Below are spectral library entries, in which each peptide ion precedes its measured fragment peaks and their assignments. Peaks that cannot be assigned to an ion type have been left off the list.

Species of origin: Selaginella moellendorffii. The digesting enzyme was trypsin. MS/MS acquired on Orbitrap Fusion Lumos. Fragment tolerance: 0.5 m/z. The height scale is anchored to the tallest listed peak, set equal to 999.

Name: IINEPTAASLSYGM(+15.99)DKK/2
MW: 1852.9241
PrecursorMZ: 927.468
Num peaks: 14
341.33 153 b3
594.43 198 y5
651.67 144 b6-NH3
748.81 473 y14-H2O++
810.69 174 b8
844.70 423 y7
1044.78 696 y9
1045.76 257 y9 13C
1115.90 563 y10
1116.73 329 y10 13C
1186.84 242 y11
1384.91 998 y13
1385.97 999 y13 13C
1580.00 171 b15
Confidence: very strong

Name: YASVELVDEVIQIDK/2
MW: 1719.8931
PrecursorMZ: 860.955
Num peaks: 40
375.37 140 y3
485.48 65 y4-H2O
503.52 290 y4
504.44 89 y4 13C
532.49 73 b5-H2O
616.57 345 y5
617.52 118 y5 13C
645.56 129 b6-H2O
663.55 110 b6
715.65 159 y6
716.68 91 y6 13C
762.69 177 b7
763.65 105 b7 13C
844.76 263 y7
845.82 144 y7 13C
852.20 159 p-H2O++
877.71 68 b8
941.75 68 y8-H2O
942.77 72 y8-NH3
959.77 999 y8
960.74 496 y8 13C
988.74 101 b9-H2O
1058.87 682 y9
1059.83 483 y9 13C
1087.86 137 b10-H2O
1088.74 87 b10-H2O 13C
1105.78 248 b10
1106.76 163 b10 13C
1171.94 490 y10
1172.90 328 y10 13C
1218.90 281 b11
1219.88 213 b11 13C
1300.99 450 y11
1301.97 359 y11 13C
1347.00 133 b12
1347.98 133 b12 13C
1400.06 68 y12
1401.03 65 y12 13C
1460.12 167 b13
1461.06 172 b13 13C
Confidence: very strong

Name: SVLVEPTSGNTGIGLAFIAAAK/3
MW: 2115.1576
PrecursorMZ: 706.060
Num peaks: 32
289.39 53 y3
300.27 84 b3
399.42 113 b4
473.52 59 y5
510.43 93 b5-H2O
528.46 308 b5
529.48 103 b5 13C
620.53 380 y6
621.57 150 y6 13C
628.64 79 b13++
652.81 48 y14++
691.66 327 y7
692.60 155 y7 13C
749.24 219 b16++
795.41 999 y17++
804.80 118 y8
805.71 74 y8 13C
822.80 166 b17++
859.95 595 y18++
861.72 523 y9
862.70 320 y9 13C
879.12 86 b18++
909.45 314 y19++
914.89 310 b19++
950.43 110 b20++
966.03 190 y20++
974.76 47 y10
986.02 115 b21++
1031.86 68 y11
1142.81 147 b12
1143.82 64 b12 13C
1313.01 56 b14
Confidence: very strong